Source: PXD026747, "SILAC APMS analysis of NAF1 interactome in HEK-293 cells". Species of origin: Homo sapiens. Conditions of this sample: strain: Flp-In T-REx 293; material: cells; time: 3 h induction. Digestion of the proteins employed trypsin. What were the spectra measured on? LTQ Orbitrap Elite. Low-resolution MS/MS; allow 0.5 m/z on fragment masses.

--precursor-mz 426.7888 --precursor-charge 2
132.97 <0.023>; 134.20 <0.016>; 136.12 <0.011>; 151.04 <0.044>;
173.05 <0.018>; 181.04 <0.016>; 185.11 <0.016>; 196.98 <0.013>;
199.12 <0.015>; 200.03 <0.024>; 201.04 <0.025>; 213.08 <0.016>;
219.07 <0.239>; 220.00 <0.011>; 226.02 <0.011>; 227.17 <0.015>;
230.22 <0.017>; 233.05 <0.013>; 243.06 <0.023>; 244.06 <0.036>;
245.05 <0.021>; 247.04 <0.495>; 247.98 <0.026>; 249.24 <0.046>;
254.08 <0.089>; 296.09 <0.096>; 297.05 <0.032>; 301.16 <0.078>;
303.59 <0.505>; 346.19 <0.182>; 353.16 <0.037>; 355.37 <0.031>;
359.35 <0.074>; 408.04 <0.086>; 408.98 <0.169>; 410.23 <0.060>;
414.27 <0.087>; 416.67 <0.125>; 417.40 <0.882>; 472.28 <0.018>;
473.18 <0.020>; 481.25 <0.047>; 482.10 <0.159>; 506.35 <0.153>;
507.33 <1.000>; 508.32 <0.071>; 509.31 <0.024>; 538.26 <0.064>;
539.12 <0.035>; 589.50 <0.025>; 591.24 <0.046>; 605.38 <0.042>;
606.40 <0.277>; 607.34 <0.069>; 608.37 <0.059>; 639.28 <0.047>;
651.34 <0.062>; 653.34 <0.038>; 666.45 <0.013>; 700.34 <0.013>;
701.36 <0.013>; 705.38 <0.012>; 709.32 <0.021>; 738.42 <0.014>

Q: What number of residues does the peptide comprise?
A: 7 residues long.

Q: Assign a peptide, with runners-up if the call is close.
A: FVVPK(+4)PR(+6)
ID confidence: 98%
Lower-ranked matches: -

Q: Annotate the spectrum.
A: 507.33 = y4 | 254.08 = y4(2+) | 606.40 = y5 | 303.59 = y5(2+) | 247.04 = b2 | 346.19 = b3 | 219.07 = a2 | 417.40 = precursor-18(2+) | 508.32 = y4 13C | 607.34 = y5 13C

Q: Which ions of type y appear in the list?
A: y4 and y5.

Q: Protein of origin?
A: Solute carrier family 25 member 3 (SLC25A3, Q00325), residues 248 to 254.